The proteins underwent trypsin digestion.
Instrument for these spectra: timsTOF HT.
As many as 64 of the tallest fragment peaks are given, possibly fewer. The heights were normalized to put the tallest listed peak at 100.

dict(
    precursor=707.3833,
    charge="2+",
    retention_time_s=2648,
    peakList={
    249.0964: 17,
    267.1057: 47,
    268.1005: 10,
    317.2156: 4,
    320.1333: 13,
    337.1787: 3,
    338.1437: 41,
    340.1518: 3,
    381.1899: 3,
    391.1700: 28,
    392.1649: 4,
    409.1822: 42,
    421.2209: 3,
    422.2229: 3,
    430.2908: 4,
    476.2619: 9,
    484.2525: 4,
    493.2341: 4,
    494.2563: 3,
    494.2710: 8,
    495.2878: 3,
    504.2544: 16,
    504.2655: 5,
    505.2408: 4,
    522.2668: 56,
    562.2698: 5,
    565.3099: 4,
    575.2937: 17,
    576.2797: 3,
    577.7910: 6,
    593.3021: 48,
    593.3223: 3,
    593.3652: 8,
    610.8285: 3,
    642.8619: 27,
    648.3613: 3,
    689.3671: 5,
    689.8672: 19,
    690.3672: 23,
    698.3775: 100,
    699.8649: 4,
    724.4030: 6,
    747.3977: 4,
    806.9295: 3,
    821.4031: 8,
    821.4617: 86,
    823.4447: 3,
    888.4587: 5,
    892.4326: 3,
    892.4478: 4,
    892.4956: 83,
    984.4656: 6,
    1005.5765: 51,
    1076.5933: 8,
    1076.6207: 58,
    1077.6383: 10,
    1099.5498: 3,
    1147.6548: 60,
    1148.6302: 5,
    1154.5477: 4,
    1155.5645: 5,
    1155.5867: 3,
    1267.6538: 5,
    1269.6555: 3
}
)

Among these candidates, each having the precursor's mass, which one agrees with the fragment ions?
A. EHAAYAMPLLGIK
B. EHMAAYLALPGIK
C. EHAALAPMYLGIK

C. In terms of matched b and y ions, the counts are 12 for A, 7 for B and 20 for C.

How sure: confident, 99%
Labelled peaks:
ion	m/z
b2-H2O	249.0964
b2	267.1057
y3	317.2156
b3-H2O	320.1333
b3	338.1437
a4	381.1899
b4-H2O	391.1700
internal PMY	392.1649
b4	409.1822
a5	494.2710
b5-H2O	504.2544
b5	522.2668
internal PMYLG	562.2698
a6	565.3099
b6-H2O	575.2937
b11++	577.7910
b6	593.3021
y5	593.3652
y12++	642.8619
b7	690.3672
prec-H2O++	698.3775
y6	724.4030
b8	821.4031
y7	821.4617
y8	892.4956
b9	984.4656
y9	1005.5765
y10	1076.6207
y11	1147.6548
b11	1154.5477
b12	1267.6538